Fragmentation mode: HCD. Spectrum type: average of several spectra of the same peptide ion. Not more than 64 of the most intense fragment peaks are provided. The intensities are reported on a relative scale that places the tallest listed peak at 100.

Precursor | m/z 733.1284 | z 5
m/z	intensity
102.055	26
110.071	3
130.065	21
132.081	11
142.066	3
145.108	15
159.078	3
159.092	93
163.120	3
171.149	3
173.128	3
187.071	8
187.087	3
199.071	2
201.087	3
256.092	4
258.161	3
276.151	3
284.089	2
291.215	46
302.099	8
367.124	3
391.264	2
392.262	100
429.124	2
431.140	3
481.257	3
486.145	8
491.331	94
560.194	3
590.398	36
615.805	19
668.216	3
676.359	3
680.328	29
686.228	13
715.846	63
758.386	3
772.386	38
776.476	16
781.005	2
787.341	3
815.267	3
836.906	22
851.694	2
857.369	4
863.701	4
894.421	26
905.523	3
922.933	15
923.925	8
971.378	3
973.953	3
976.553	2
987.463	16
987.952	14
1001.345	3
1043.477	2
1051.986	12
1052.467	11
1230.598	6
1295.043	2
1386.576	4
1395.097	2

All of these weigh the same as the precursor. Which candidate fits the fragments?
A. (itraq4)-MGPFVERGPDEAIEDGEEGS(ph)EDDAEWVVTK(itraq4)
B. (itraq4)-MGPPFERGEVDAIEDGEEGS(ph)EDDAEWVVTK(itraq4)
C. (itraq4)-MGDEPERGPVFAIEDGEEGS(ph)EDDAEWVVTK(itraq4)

A, peptide (itraq4)-MGPFVERGPDEAIEDGEEGS(ph)EDDAEWVVTK(itraq4).

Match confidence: confident
Assignments: 392.26 = y2 | 491.33 = y3 | 159.09 = imm. W | 715.85 = b12++ | 291.22 = y1 | 772.39 = b13++ | 590.40 = y4 | 680.33 = b11++ | 102.06 = imm. E | 894.42 = b15++ | 836.91 = b14++ | 615.81 = b10++ | 987.46 = b17++ | 776.48 = y5 | 145.11 = intact tag | 922.93 = b16++ | 987.95 = b17++ isotope | 1051.99 = b18++ | 187.07 = int. GE | 302.10 = int. EDG | 1230.60 = b10 | 159.08 = int. GE-CO | 276.15 = b1 | 481.26 = b7++ | 201.09 = int. EA | 905.52 = y6 | 676.36 = b5 | 431.14 = int. EDGE | 976.55 = y7 | 284.09 = int. EDG-H2O